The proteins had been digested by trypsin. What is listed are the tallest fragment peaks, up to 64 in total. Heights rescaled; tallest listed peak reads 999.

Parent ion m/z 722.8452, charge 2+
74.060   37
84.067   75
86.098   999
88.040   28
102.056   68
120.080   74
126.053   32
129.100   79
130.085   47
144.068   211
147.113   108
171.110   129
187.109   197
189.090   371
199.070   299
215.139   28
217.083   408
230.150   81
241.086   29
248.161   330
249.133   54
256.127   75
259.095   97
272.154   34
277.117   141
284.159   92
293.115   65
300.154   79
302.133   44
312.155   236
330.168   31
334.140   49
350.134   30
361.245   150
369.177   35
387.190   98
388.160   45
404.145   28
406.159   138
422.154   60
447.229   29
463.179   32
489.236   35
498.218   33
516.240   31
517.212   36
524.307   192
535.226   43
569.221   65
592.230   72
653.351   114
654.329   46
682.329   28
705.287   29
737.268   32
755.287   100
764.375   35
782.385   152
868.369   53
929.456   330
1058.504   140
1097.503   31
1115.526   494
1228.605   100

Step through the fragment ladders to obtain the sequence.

The precursor at m/z 722.8452 with charge 2+ has a neutral mass of 1443.676 Da.

The y ions, taken from the C-terminus, build up from water plus a proton (19.018):
y1 147.113: +128.095 = K
y2 248.161: +101.048 = T
y3 361.245: +113.084 = L/I
y4 524.307: +163.062 = Y
y5 653.351: +129.044 = E
y6 782.385: +129.034 = E
y7 929.456: +147.071 = F
y8 1058.504: +129.048 = E
y9 1115.526: +57.022 = G
y10 1228.605: +113.079 = L/I
Whole peptide (MH+) minus the last y ion: 216.08 = possibly C + L/I, or D + T, or E + S

b series, reading in from the N-terminus, initial value a proton (1.007):
b2 217.083: +216.076 = possibly C + L/I, or D + T, or E + S
b3 330.168: +113.085 = L/I
b4 387.190: +57.022 = G
b5 516.240: +129.050 = E

Reading, N- to C-terminus: <gap 216.076>LGEFEEYLTK (unresolved stretches are given as masses). I and L are not distinguished.

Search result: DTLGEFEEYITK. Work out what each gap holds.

216.076 = DT (calculated 216.075)
The peptide's calculated mass is 1443.677 Da.

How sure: 99%
Annotated peaks: imm. L/I at 86.10; y9 at 1115.53; b2 at 217.08; a2 at 189.09; y7 at 929.46; y2 at 248.16; b2-H2O at 199.07; b3-H2O at 312.16; y4 at 524.31; y6 at 782.39; y3 at 361.25; internal EF at 277.12; y8 at 1058.50; internal EFE at 406.16; internal LG at 171.11; y5 at 653.35; y1 at 147.11; y10 at 1228.61; b4 at 387.19; internal EE at 259.10; y2-H2O at 230.15; y1-H2O at 129.10; internal LGE at 300.15; imm. F at 120.08; imm. E at 102.06; internal FEEY at 569.22; internal EY at 293.12; internal EEY at 422.15; internal GEF at 334.14; y1-NH3 at 130.09; imm. T at 74.06; y6-H2O at 764.38; b4-H2O at 369.18; b5-H2O at 498.22; internal GEFE at 463.18; y9-H2O at 1097.50; b3 at 330.17; b5 at 516.24; internal LGEF at 447.23; internal EE-H2O at 241.09; a1 at 88.04; internal TL at 215.14; internal EEY-H2O at 404.15